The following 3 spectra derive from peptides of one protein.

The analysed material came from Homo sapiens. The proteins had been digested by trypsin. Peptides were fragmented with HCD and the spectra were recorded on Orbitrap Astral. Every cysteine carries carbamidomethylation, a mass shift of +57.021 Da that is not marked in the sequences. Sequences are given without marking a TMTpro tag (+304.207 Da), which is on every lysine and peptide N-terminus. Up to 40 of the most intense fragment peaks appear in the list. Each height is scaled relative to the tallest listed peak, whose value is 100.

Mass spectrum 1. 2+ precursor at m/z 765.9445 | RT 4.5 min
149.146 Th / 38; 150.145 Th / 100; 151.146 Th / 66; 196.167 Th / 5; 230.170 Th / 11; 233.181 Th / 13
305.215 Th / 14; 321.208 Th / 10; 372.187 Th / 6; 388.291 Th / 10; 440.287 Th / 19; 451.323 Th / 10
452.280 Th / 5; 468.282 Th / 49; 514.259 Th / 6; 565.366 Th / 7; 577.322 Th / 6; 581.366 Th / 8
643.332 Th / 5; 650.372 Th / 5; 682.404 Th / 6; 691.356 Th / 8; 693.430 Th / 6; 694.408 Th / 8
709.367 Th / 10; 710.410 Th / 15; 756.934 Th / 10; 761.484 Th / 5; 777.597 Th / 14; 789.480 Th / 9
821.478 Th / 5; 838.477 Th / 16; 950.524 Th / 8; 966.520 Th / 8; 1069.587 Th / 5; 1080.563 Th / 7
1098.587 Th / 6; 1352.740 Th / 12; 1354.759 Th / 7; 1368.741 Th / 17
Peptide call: YLEQQNK
How sure: 99%
Peak annotations: b1 = 468.282, a1 = 440.287, b4 = 838.477, b3 = 710.410, tag ion = 305.215, y1 = 451.323, parent-H2O^2+ = 756.934, b5 = 966.520, b2 = 581.366, y5 = 950.524, b6 = 1080.563, y2 = 565.366, a3 = 682.404, y3 = 693.430, y4 = 821.478

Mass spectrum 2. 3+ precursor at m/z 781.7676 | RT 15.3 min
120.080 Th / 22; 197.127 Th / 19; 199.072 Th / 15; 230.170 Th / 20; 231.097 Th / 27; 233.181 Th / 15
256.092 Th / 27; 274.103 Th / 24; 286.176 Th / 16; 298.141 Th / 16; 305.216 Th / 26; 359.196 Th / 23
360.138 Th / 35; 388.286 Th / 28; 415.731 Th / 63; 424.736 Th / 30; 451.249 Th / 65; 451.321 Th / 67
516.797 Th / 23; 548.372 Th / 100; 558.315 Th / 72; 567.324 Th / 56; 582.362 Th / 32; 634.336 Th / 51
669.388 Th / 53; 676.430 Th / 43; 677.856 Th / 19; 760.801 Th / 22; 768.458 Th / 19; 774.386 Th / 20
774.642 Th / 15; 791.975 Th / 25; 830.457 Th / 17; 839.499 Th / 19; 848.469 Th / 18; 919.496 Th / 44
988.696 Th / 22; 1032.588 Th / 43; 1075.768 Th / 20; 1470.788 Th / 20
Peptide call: EEALTAITEELAVSMK
How sure: 99%
Peak annotations: y1 = 451.321, y3 = 669.388, b3 = 634.336, b6 = 919.496, b7 = 1032.588, int(TEE) = 360.138, y2 = 582.362, tag ion = 305.216, y5 = 839.499, y4 = 768.458, b5 = 848.469, b5-H2O = 830.457, int(ALT) = 286.176

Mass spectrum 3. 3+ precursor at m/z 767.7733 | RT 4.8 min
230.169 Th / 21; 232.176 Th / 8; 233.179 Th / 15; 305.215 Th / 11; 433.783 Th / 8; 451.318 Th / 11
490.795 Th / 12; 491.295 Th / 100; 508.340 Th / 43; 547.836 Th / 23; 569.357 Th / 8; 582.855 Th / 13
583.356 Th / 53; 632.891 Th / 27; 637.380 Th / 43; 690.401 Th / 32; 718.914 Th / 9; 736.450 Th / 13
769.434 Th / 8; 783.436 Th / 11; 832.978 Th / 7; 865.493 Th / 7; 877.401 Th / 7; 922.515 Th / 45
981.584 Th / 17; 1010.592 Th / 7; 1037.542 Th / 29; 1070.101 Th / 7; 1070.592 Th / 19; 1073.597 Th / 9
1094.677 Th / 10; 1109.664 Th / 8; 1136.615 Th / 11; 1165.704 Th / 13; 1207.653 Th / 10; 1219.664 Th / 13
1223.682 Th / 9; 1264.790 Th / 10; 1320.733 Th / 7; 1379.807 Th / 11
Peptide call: KEDIAVN(+0.98)GEVEGK
How sure: 99%
Peak annotations: b3^2+ = 491.295, b5^2+ = 583.356, y6 = 922.515, y3 = 637.380, y2 = 508.340, b7^2+ = 690.401, y7 = 1037.542, b6^2+ = 632.891, b4^2+ = 547.836, b3 = 981.584, b5 = 1165.704, y4 = 736.450, b9^2+ = 783.436, b7 = 1379.807, y8 = 1136.615, tag ion = 305.215, y1 = 451.318, y9 = 1207.653, b4 = 1094.677, b8^2+ = 718.914, b2^2+ = 433.783, y5 = 865.493, b10^2+ = 832.978, y10 = 1320.733

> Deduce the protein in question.
Neurofilament medium polypeptide (NEFM, P07197).

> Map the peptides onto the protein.
YLEQQNK (121-127), EEALTAITEELAVSMK (470-485), KEDIAVNGEVEGK (797-809).

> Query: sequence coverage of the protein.
Sequence coverage is 4% (36 of 916 residues).